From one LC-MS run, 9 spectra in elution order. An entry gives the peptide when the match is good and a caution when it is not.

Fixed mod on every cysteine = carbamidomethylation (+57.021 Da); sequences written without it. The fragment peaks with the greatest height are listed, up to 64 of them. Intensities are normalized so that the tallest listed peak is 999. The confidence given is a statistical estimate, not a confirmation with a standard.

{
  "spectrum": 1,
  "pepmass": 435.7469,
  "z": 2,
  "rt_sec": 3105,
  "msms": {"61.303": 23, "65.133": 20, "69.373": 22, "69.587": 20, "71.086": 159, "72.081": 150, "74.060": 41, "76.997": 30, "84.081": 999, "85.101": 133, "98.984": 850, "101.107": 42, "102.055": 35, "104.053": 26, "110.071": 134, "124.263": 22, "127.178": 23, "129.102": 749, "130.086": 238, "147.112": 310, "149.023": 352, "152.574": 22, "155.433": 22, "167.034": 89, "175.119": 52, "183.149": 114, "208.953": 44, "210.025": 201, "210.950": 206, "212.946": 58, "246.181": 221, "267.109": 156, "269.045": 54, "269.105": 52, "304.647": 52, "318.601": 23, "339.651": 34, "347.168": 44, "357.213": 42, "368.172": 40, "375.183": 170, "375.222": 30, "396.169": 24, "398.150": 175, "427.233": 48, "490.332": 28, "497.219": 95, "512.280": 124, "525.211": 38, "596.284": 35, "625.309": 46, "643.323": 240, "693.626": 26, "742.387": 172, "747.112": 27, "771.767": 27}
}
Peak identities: {"72.08": "Imm-V", "84.08": "Imm-K-NH3", "101.11": "a1", "102.06": "Imm-E", "104.05": "Imm-M", "110.07": "Imm-H", "129.10": "y1-H2O", "130.09": "y1-NH3", "147.11": "y1", "246.18": "y2", "304.65": "b5-NH3++", "357.21": "y3-H2O", "368.17": "internal-VMH", "375.22": "y3", "398.15": "internal-MHE", "427.23": "prec-NH3++", "497.22": "internal-VMHE", "512.28": "y4", "625.31": "b5", "643.32": "y5", "742.39": "y6"}
Sequence: KVMHEVK
Confidence: 98%
Theoretical neutral mass: 869.4793 Da; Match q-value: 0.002; Order not shown by the fragments: none

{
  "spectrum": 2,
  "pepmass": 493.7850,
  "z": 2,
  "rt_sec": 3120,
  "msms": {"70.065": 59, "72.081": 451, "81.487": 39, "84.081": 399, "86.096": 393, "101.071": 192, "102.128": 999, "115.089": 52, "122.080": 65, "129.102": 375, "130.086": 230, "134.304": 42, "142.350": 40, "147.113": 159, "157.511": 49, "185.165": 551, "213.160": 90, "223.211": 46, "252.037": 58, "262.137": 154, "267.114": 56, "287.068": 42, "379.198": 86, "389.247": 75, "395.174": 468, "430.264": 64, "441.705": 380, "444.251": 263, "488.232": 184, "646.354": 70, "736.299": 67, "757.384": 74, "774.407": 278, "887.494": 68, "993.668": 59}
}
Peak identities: {"72.08": "Imm-V", "84.08": "Imm-K-NH3", "86.10": "Imm-L/I", "101.07": "Imm-Q", "129.10": "y1-H2O", "130.09": "y1-NH3", "147.11": "y1", "185.17": "a2", "213.16": "b2", "379.20": "y6-NH3++", "389.25": "y3", "444.25": "y7++", "646.35": "y5", "757.38": "y6-NH3", "774.41": "y6", "887.49": "y7"}
Sequence: VLQEQNKK
Confidence: 90%
Theoretical neutral mass: 985.5556 Da; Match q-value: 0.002; Order not shown by the fragments: E4-Q5, N6-K7

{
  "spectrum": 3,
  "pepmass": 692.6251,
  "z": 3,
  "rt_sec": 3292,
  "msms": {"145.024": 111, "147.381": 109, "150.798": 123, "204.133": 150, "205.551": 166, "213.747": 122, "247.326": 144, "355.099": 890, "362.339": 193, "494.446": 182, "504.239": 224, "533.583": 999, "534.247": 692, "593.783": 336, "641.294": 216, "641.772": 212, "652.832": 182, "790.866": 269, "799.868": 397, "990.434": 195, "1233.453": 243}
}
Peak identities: none
Sequence: no confident match

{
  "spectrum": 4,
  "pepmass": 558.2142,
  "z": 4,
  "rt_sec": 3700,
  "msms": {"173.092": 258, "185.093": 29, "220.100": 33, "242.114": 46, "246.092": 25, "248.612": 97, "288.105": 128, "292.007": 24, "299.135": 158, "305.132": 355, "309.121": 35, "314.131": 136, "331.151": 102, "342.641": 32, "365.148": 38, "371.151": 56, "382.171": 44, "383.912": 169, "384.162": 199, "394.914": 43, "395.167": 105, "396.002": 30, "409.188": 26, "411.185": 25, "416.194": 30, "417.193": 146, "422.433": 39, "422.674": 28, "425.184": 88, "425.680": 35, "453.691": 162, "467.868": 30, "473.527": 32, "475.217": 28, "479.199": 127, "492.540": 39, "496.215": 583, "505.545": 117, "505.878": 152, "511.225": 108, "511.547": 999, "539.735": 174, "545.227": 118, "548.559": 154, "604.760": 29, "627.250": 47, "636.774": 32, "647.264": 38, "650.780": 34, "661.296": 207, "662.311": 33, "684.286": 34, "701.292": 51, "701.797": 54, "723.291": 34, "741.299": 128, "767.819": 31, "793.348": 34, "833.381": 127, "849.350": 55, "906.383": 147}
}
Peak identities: none
Sequence: no reliable match

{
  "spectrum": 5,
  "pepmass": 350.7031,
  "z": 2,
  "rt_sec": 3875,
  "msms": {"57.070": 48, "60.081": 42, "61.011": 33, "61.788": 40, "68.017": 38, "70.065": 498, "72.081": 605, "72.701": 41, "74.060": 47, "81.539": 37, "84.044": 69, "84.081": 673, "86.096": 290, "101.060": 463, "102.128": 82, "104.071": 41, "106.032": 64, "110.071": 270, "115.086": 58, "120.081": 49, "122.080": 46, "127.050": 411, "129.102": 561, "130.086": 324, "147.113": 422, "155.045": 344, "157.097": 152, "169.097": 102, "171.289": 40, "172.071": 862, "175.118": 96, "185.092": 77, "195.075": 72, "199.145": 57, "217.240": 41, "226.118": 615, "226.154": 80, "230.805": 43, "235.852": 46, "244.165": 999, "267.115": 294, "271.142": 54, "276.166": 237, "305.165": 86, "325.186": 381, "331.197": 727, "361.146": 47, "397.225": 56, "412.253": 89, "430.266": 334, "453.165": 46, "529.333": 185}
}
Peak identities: {"70.07": "Imm-P", "72.08": "Imm-V", "84.08": "Imm-K-NH3", "129.10": "y1-H2O", "130.09": "y1-NH3", "147.11": "y1", "155.05": "b2-NH3", "157.10": "internal-SP-CO", "172.07": "b2", "185.09": "internal-SP", "199.15": "internal-VV", "226.15": "y2-H2O", "244.17": "y2", "271.14": "b3", "331.20": "y3", "412.25": "y4-H2O", "430.27": "y4", "529.33": "y5"}
Sequence: GNVVSPK
Confidence: 85%
Alternative assignments: anything else (prob. 15%)
Theoretical neutral mass: 699.3915 Da; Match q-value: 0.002; Taxon: Helicobacter pylori; Order not shown by the fragments: G1-N2

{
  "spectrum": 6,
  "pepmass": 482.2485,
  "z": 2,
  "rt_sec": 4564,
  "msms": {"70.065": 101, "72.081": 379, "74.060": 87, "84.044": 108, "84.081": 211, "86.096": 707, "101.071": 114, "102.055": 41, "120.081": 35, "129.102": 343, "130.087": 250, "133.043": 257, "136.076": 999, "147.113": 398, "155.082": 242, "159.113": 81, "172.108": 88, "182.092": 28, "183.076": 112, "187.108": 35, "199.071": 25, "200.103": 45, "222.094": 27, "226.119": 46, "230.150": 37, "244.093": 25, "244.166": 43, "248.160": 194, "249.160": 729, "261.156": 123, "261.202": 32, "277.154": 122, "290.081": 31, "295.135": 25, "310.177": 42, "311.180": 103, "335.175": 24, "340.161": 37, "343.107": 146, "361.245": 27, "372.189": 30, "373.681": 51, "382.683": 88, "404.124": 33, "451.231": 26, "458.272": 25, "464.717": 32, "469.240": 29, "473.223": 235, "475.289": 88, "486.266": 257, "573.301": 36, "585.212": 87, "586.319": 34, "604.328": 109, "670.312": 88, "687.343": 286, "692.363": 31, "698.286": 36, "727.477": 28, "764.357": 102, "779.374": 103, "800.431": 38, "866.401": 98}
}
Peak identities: {"70.07": "Imm-P", "84.04": "Imm-Q-NH3", "84.08": "Imm-K-NH3", "86.10": "Imm-L/I", "101.07": "Imm-Q", "129.10": "y1-H2O", "130.09": "y1-NH3", "136.08": "Imm-Y", "147.11": "y1", "226.12": "internal-PQ", "249.16": "a2", "261.16": "y2", "277.15": "b2", "340.16": "internal-PQN", "372.19": "y3-NH3", "469.24": "y4-NH3", "486.27": "y4", "573.30": "y5", "670.31": "y6-NH3", "687.34": "y6", "800.43": "y7"}
Sequence: YINSPQNK
Confidence: 95%
Theoretical neutral mass: 962.4821 Da; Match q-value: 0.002; Taxon: Helicobacter pylori; Order not shown by the fragments: P5-Q6

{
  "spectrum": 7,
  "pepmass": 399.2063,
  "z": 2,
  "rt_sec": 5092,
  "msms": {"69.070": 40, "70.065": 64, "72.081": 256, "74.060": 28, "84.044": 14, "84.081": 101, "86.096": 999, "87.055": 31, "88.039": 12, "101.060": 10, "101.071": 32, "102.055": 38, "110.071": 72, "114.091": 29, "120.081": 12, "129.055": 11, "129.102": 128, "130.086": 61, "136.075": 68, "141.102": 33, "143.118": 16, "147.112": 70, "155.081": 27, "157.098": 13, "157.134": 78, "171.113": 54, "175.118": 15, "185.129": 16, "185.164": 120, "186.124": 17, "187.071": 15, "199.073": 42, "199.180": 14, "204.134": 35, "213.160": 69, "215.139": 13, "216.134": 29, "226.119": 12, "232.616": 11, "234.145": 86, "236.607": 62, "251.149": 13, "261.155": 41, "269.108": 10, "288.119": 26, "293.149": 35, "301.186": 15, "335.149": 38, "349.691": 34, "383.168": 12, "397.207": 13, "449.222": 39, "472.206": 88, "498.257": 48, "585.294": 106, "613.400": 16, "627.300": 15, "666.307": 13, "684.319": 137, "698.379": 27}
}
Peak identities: {"74.06": "Imm-T", "84.04": "Imm-E-H2O", "84.08": "Imm-K-NH3", "86.10": "Imm-L/I", "102.06": "Imm-E", "129.10": "y1-H2O", "130.09": "y1-NH3", "136.08": "Imm-Y", "143.12": "a2", "147.11": "y1", "171.11": "b2", "187.07": "internal-GE", "216.13": "y2-H2O", "234.15": "y2", "288.12": "internal-GET", "397.21": "y3", "498.26": "y4", "627.30": "y5", "666.31": "y6-H2O", "684.32": "y6"}
Sequence: IGETYSK
Confidence: 98%
Theoretical neutral mass: 796.3967 Da; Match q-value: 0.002; Order not shown by the fragments: none

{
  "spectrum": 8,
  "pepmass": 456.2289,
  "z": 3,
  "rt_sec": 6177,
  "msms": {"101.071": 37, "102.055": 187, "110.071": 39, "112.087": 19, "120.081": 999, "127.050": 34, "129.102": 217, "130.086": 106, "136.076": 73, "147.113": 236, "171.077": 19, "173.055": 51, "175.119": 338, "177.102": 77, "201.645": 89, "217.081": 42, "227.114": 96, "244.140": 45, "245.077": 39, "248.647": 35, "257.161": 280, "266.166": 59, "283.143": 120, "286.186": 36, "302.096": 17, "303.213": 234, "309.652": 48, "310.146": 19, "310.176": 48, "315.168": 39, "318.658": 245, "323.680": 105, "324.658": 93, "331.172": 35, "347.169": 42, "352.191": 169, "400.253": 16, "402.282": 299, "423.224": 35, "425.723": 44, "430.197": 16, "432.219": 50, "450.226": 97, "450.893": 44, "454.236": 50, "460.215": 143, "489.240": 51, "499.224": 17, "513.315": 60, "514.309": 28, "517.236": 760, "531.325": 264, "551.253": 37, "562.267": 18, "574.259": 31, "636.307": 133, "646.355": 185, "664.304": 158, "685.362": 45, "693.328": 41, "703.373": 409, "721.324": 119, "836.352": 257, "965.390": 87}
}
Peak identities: {"102.06": "Imm-E", "112.09": "Imm-R-NH3", "120.08": "Imm-F", "173.06": "internal-GD", "175.12": "y1", "201.65": "y3++", "217.08": "internal-SE", "227.11": "b2-NH3", "244.14": "b2", "245.08": "internal-DE", "257.16": "y4-H2O++", "266.17": "y4++", "286.19": "y2-NH3", "302.10": "internal-GDE", "303.21": "y2", "315.17": "y5-NH3++", "323.68": "y5++", "331.17": "b3", "352.19": "y6++", "402.28": "y3", "425.72": "y7++", "432.22": "a4", "450.23": "prec-H2O+++", "454.24": "y8++", "460.22": "b4", "489.24": "a5", "499.22": "b5-H2O", "513.32": "y4-H2O", "517.24": "b5", "531.33": "y4", "562.27": "y10++", "636.31": "a6", "646.36": "y5", "664.30": "b6", "685.36": "y6-H2O", "693.33": "a7", "703.37": "y6", "721.32": "b7", "836.35": "b8", "965.39": "b9"}
Sequence: SRSEGFGDEVKR
Confidence: 99%
Theoretical neutral mass: 1365.6637 Da; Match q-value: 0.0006; Taxon: Helicobacter pylori; Order not shown by the fragments: S1-R2

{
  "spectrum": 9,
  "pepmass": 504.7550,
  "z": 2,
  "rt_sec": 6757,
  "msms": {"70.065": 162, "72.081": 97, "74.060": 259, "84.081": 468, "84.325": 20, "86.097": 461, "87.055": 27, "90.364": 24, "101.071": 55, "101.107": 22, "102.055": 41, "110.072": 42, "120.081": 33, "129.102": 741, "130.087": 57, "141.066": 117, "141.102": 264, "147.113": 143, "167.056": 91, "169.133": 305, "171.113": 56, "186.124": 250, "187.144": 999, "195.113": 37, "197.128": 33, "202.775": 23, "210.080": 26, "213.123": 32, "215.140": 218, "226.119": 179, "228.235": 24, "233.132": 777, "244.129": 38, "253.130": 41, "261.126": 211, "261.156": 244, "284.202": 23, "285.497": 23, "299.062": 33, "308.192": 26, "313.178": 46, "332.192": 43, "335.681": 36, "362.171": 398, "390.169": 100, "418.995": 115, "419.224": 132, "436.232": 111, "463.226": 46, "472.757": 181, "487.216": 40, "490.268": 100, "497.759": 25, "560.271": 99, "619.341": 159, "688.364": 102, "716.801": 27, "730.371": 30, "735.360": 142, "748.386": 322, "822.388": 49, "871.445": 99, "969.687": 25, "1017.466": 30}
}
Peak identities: {"84.08": "Imm-K-NH3", "86.10": "Imm-L/I", "87.06": "Imm-N", "101.11": "Imm-K", "102.06": "Imm-E", "129.10": "y1-H2O", "130.09": "y1-NH3", "147.11": "y1", "197.13": "b2-CH4SO", "233.13": "a2", "244.13": "y2-NH3", "261.13": "b2", "261.16": "y2", "332.19": "y3", "362.17": "a3", "390.17": "b3", "419.22": "y4", "472.76": "prec-CH4SO++", "619.34": "y6", "730.37": "y7-H2O", "748.39": "y7"}
Sequence: M(ox)IESLSANK
Confidence: 95%
Theoretical neutral mass: 1007.4957 Da; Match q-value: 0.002; Taxon: Helicobacter pylori; Order not shown by the fragments: M1-I2, S4-L5

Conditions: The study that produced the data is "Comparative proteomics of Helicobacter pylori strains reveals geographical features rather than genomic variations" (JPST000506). Conditions of this sample: organism: Helicobacter pylori. The proteins had been digested by trypsin.